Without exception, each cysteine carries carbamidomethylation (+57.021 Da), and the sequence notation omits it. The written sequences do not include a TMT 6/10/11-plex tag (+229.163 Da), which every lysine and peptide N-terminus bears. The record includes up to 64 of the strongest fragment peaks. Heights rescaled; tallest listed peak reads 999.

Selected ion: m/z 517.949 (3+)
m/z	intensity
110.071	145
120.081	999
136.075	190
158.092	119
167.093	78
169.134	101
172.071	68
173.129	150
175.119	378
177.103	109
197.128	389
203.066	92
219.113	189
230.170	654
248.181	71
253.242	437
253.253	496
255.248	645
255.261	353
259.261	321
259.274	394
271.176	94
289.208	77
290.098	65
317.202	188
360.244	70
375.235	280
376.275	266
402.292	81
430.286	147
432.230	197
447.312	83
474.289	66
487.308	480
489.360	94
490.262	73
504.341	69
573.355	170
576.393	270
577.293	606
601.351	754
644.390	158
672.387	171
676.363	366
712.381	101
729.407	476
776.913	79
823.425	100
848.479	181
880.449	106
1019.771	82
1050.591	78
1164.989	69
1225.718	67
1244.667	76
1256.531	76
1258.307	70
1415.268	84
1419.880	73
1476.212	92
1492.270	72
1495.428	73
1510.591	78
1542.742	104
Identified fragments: 175.119 (y1), 375.235 (y3), 490.262 (y4), 577.293 (y5), 676.363 (y6), 823.425 (y7), 880.449 (y8), 317.202 (b1), 430.286 (b2), 487.308 (b3), 601.351 (b4), 672.387 (b5), 729.407 (b6), 158.092 (y1-NH3), 271.176 (y2-NH3), 712.381 (b6-NH3), 289.208 (a1), 402.292 (a2), 573.355 (a4), 644.390 (a5), 172.071 (internal-GN), 203.066 (internal-SN[Deamidated]), 290.098 (internal-SN[Deamidated]S), 120.081 (imm. F), 230.170 (whole tag)
Sequence: SLGNAGFVSN[Deamidated]SIR (prob. 99%)
Modifications: deamidation on N10
Monoisotopic mass: 1550.8256 Da
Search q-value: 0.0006
Protein match: Vitellogenin domain-containing protein (MGAL_10B018460, A0A8B6HK88)
Order not fixed by the main ion series: S11-I12

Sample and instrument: Sample from Mytilus galloprovincialis. Sample conditions: material: oocytes; multiplexed conditions: seawater control, DMSO 1.5 M, ethylene glycol 1.5 M, each cryoprotectant with flash freezing or monitored slow freezing; fraction: 5. Digestion of the proteins employed trypsin. What were the spectra measured on? LTQ Orbitrap Elite.